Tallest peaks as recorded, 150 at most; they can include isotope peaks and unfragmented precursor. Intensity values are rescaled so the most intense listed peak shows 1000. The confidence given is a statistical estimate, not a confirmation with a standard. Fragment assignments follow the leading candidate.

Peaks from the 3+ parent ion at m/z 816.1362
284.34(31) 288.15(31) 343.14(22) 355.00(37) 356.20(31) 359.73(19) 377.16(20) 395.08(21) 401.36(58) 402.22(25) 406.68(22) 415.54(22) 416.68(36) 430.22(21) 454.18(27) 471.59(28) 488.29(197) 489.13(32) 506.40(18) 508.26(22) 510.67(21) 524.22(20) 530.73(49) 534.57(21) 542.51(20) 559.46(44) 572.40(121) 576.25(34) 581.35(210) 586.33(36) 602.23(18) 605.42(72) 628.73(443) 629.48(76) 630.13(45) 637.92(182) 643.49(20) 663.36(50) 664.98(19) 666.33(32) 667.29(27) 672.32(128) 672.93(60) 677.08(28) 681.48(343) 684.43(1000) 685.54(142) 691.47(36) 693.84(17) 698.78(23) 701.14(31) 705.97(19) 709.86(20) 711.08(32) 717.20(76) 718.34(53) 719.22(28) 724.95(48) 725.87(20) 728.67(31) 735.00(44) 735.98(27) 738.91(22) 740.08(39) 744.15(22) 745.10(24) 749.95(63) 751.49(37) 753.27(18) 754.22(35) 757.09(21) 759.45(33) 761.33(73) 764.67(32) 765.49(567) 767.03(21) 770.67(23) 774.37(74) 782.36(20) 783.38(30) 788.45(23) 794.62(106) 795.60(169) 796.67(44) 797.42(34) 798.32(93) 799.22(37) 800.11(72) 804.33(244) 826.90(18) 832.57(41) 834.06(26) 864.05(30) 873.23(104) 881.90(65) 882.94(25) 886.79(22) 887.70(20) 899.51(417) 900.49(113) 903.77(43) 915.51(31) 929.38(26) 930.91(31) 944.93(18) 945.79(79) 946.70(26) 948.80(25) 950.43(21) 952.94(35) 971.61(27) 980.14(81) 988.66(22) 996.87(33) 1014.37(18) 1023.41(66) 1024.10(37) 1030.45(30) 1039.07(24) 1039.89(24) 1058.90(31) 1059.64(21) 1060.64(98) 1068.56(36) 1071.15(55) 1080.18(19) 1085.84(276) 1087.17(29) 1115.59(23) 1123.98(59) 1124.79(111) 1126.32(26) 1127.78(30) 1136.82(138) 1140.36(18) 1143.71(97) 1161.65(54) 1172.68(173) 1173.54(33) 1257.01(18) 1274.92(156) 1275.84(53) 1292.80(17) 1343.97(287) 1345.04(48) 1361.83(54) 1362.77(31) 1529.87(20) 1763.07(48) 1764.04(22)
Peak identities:
288.15 y2
401.36 y3
488.29 y4
684.43 y6
899.51 y8
1172.68 y10
643.49 y11++
751.49 y13++
506.40 b2
605.42 b3
832.57 b5
1060.64 b7
1161.65 b8
581.35 b8++
1274.92 b9
637.92 b9++
1361.83 b10
681.48 b10++
1763.07 b13
980.14 b15++
1136.82 b18++
1143.71 b8-H2O
628.73 b9-H2O++
672.32 b10-H2O++
765.49 b11-H2O++
873.23 b13-H2O++
489.13 y4 iso1
685.54 y6 iso1
900.49 y8 iso1
1173.54 y10 iso1
1275.84 b9 iso1
1362.77 b10 iso1
1764.04 b13 iso1
Call: (tmt)-IYVLNLDTLSWSQPVSLLR
Conf.: 99%
Could also be: none found
Elemental formula: C111[13C]4H185N26[15N]O31 | Monoisotopic mass: 2445.3834 Da | Error: +1.4 ppm | Share of listed intensity explained: 51% | Backbone bonds with an ion: 14 of 18 | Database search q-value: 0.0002 | Taxon: Paratrimastix pyriformis | Order not fixed by the main ion series: I1-Y2, L4-N5, S12-Q13, P14-V15

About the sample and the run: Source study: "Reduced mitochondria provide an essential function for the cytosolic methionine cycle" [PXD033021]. Derived from Paratrimastix pyriformis. Experimental condition: material: cells; tmt channels: differential centrifugation subcellular fractions (LOPIT). Protease for the digest: trypsin. How were the spectra acquired? On Orbitrap Fusion, using CID. MS2 resolution: low (0.5 m/z tolerance).